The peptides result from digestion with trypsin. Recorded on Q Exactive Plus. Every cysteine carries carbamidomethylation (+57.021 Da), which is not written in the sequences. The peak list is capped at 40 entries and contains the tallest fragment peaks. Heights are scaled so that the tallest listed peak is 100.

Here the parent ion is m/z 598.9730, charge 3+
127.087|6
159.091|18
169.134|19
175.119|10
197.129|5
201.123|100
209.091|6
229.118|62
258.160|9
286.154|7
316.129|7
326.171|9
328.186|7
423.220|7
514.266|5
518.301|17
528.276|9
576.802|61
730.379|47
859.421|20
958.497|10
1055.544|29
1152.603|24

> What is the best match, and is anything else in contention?
DIVWEPPVEPDNTKR (high, 99%)

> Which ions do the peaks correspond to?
[(175.119, "y1"), (518.301, "y4"), (730.379, "y6"), (859.421, "y7"), (958.497, "y8"), (1055.544, "y9"), (528.276, "y9++"), (1152.603, "y10"), (576.802, "y10++"), (229.118, "b2"), (328.186, "b3"), (514.266, "b4"), (201.123, "a2"), (169.134, "internal-PV-CO"), (197.129, "internal-PV"), (258.160, "internal-VW-CO"), (286.154, "internal-VW"), (316.129, "internal-WE"), (326.171, "internal-PVE"), (423.220, "internal-EPPV"), (159.091, "immonium W")]

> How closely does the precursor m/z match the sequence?
Compared with the calculated m/z (598.9722), the error amounts to +1.3 ppm.

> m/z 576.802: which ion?
The peak at m/z 576.802 belongs to y10++, i.e. the last 10 residues (PPVEPDNTKR), charge 2+.